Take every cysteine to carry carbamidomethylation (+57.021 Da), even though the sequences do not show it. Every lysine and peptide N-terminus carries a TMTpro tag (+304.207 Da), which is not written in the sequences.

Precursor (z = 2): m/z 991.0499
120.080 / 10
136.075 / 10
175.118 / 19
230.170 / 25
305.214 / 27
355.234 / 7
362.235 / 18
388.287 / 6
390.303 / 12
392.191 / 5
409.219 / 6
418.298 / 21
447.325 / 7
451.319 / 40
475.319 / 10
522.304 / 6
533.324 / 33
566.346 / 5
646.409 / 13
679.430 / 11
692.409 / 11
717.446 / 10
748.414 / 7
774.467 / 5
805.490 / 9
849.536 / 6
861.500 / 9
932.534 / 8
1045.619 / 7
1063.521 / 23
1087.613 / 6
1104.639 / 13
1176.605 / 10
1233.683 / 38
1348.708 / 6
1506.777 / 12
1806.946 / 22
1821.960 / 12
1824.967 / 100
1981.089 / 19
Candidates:
1. GLGTDEDAIIGILAYR (prob. 0.99)
Modifications: only the fixed ones
Elemental formula: C82[13C]7H146N20[15N]2O28
Error: +0.0 ppm
Intensity explained: 43%
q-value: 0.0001
Protein: Annexin A4 (Anxa4, P97429)
Protein positions: 29-44
Protein's organism: Mus musculus
Residues the ladder does not order: G3-T4, D7-A8, G11-I12, A14-Y15
Fragment matches:
1233.683,y11+
305.214,whole tag
1063.521,b8+
1981.089,parent+
175.118,y1+
362.235,b1+
1104.639,y10+
1506.777,y14+
692.409,y6+
1176.605,b9+
136.075,immonium Y
475.319,b2+
805.490,y7+
748.414,b5+
355.234,int AIIG
447.325,a2+
522.304,y4+
1348.708,y12+
409.219,y3+
1087.613,y10-NH3+
392.191,y3-NH3+

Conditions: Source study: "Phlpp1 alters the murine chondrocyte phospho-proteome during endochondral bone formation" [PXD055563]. Taxon: Mus musculus. The sample: material: chondrocytes; extract: total protein (unenriched); fraction: 04. Digestion was done with trypsin. MS instrument: Orbitrap Fusion Lumos.